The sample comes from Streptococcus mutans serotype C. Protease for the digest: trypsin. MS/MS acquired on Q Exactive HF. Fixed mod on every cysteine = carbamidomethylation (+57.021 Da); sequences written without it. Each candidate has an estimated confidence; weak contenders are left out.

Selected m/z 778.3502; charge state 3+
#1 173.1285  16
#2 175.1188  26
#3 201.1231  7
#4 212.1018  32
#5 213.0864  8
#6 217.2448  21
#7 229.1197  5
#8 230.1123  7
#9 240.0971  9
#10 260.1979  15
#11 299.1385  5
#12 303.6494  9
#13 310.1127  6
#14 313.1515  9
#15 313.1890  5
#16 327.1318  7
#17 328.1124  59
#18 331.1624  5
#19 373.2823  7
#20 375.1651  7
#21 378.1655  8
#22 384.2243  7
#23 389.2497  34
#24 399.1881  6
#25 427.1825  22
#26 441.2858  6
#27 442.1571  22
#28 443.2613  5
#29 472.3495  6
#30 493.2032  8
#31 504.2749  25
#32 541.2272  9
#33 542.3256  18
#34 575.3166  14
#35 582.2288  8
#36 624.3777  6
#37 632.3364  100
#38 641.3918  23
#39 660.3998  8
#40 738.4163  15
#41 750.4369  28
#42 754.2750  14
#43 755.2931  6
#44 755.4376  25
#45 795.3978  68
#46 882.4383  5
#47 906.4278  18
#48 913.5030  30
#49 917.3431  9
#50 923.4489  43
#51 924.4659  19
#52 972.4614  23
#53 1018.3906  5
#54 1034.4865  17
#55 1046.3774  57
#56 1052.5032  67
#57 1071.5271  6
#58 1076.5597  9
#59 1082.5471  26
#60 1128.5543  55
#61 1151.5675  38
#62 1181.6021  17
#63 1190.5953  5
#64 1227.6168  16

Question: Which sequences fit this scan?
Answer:
* GGSNEHGDYEPNYYYDVLLK - firm

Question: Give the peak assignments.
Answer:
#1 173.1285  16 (none)
#2 175.1188  26 (none)
#3 201.1231  7 (none)
#4 212.1018  32 (none)
#5 213.0864  8 (none)
#6 217.2448  21 (none)
#7 229.1197  5 (none)
#8 230.1123  7 (none)
#9 240.0971  9 (none)
#10 260.1979  15 (y2)
#11 299.1385  5 (none)
#12 303.6494  9 (none)
#13 310.1127  6 (none)
#14 313.1515  9 (none)
#15 313.1890  5 (none)
#16 327.1318  7 (none)
#17 328.1124  59 (none)
#18 331.1624  5 (none)
#19 373.2823  7 (y3)
#20 375.1651  7 (none)
#21 378.1655  8 (none)
#22 384.2243  7 (none)
#23 389.2497  34 (none)
#24 399.1881  6 (none)
#25 427.1825  22 (none)
#26 441.2858  6 (none)
#27 442.1571  22 (none)
#28 443.2613  5 (none)
#29 472.3495  6 (y4)
#30 493.2032  8 (none)
#31 504.2749  25 (none)
#32 541.2272  9 (none)
#33 542.3256  18 (none)
#34 575.3166  14 (none)
#35 582.2288  8 (b6)
#36 624.3777  6 (none)
#37 632.3364  100 (none)
#38 641.3918  23 (none)
#39 660.3998  8 (none)
#40 738.4163  15 (none)
#41 750.4369  28 (y6)
#42 754.2750  14 (b8)
#43 755.2931  6 (none)
#44 755.4376  25 (none)
#45 795.3978  68 (none)
#46 882.4383  5 (none)
#47 906.4278  18 (none)
#48 913.5030  30 (y7)
#49 917.3431  9 (b9)
#50 923.4489  43 (none)
#51 924.4659  19 (none)
#52 972.4614  23 (none)
#53 1018.3906  5 (a10)
#54 1034.4865  17 (none)
#55 1046.3774  57 (b10)
#56 1052.5032  67 (none)
#57 1071.5271  6 (none)
#58 1076.5597  9 (y8)
#59 1082.5471  26 (none)
#60 1128.5543  55 (none)
#61 1151.5675  38 (none)
#62 1181.6021  17 (none)
#63 1190.5953  5 (y9)
#64 1227.6168  16 (none)

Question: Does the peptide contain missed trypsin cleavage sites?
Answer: There are none.

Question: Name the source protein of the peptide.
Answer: Phospho-2-dehydro-3-deoxyheptonate aldolase (aroG, Q8DSF2), residues 225 to 244.

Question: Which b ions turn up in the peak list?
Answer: b6, b8, b9 and b10.

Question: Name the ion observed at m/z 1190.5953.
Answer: The identity of the m/z 1190.5953 peak is y9: the last 9 residues (NYYYDVLLK), charge 1+.